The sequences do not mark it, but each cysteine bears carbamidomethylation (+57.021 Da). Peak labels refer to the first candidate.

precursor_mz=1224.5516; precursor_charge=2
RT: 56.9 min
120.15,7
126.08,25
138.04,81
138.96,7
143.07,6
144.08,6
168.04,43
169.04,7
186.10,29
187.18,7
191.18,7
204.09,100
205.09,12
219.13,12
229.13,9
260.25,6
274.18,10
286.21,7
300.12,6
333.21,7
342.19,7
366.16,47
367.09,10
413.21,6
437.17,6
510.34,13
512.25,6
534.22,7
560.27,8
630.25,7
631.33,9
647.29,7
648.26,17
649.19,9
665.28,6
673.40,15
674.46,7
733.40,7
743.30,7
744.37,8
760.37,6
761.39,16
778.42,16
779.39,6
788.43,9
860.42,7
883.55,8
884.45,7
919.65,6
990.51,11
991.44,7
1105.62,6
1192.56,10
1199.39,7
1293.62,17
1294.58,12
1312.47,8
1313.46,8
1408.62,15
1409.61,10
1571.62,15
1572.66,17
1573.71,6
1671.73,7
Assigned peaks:
immonium F	120.15
a2	191.18
b2	219.13
y2	260.25
b3	366.16
b3 M+1	367.09
b4	437.17
y4	510.34
b5-NH3	534.22
b6-H2O	647.29
b6-NH3	648.26
b6-NH3 M+1	649.19
b6	665.28
y5	673.40
y5 M+1	674.46
b7-H2O	760.37
b7-NH3	761.39
b7	778.42
b7 M+1	779.39
y6	788.43
b8-NH3	860.42
y15-H2O++	883.55
y8	990.51
y8 M+1	991.44
y9	1105.62
y10	1192.56
y11	1293.62
y11 M+1	1294.58
y12	1408.62
y12 M+1	1409.61
y13	1571.62
y13 M+1	1572.66
Rank 1: SMFANNLVYDTSDSDDYHLLK
Estimated confidence: secure
PTMs: none
Mass error: -2.6 ppm
Matched intensity: 43%

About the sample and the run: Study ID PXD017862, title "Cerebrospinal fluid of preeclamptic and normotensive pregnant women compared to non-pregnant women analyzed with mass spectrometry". The analysed material came from Homo sapiens. CSF (1 mL) taken before anesthetic administration, centrifuged within one hour, stored at -80 °C; label-free LC-MS/MS on an Orbitrap Fusion Lumos. Sample conditions: material: cerebrospinal fluid; clinical group: preeclampsia. Peptides were generated by digestion with trypsin. These spectra were measured on Orbitrap Fusion Lumos. Fragments were measured at unit resolution, so match them within 0.5 m/z.